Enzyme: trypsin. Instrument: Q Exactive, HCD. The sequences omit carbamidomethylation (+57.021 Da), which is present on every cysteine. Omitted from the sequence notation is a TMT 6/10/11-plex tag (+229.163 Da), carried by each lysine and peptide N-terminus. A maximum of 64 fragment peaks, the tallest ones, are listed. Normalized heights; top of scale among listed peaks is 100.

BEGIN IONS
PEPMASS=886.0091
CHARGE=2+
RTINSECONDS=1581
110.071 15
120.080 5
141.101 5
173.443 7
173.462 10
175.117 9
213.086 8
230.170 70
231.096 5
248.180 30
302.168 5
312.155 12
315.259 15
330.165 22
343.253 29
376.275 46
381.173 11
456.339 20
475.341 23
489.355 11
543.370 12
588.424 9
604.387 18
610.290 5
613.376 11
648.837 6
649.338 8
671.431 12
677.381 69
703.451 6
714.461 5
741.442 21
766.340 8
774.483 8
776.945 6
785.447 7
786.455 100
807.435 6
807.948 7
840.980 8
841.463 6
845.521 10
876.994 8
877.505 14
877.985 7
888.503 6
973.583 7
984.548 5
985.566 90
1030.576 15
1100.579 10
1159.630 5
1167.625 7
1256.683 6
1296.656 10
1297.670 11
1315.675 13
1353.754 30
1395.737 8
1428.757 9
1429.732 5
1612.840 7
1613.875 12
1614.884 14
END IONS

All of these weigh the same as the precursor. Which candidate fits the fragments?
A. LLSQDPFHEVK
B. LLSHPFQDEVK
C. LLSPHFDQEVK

(A)

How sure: 0.99
Interpreted peaks:
- 786.455: b5
- 985.566: y6
- 230.170: tag ion
- 376.275: y1
- 343.253: b1
- 475.341: y2
- 741.442: y4
- 456.339: b2
- 604.387: y3
- 315.259: a1
- 110.071: imm H
- 1030.576: b7
- 877.505: parent-NH3^2+
- 1315.675: y9
- 671.431: b4
- 543.370: b3
- 1297.670: y9-H2O
- 1100.579: y7
- 1296.656: b9
- 1428.757: y10
- 213.086: int DP
- 649.338: y9-H2O^2+
- 1395.737: b10
- 876.994: parent-H2O^2+
- 1167.625: b8
- 648.837: b9^2+
- 888.503: y5
- 120.080: imm F